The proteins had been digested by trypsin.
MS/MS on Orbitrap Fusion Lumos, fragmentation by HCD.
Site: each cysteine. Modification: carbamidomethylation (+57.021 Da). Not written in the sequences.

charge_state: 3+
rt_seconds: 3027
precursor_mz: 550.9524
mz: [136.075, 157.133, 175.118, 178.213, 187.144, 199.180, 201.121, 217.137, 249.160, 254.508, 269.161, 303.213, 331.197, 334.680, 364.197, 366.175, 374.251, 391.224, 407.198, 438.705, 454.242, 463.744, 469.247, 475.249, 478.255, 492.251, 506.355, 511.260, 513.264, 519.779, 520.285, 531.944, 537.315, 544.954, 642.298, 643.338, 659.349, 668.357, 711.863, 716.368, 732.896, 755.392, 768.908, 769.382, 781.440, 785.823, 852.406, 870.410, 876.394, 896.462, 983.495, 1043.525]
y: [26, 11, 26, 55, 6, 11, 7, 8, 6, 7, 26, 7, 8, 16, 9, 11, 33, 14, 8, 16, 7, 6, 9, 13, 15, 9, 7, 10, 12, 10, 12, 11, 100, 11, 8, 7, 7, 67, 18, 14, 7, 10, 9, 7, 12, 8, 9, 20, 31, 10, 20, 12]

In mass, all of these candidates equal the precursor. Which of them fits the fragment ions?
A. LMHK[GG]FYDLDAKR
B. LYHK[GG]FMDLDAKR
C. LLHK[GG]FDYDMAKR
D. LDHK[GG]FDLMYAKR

D
Count the b and y ions that match: 4 for A, 4 for B, 4 for C and 19 for D.

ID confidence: confident
Peak identities: 136.075 is imm. Y | 175.118 is y1 | 201.121 is a2 | 269.161 is y4 2+ | 303.213 is y2 | 334.680 is y5 2+ | 366.175 is b3 | 374.251 is y3 | 391.224 is y6 2+ | 492.251 is b7 2+ | 513.264 is y8-H2O 2+ | 520.285 is y4-NH3 | 537.315 is y4 | 544.954 is precursor-H2O 3+ | 642.298 is internal-DHK[GG]F | 643.338 is y9 2+ | 668.357 is y5 | 711.863 is y10 2+ | 755.392 is b5 | 769.382 is y11 2+ | 781.440 is y6 | 852.406 is b6-H2O | 870.410 is b6 | 896.462 is y7 | 983.495 is b7 | 1043.525 is y8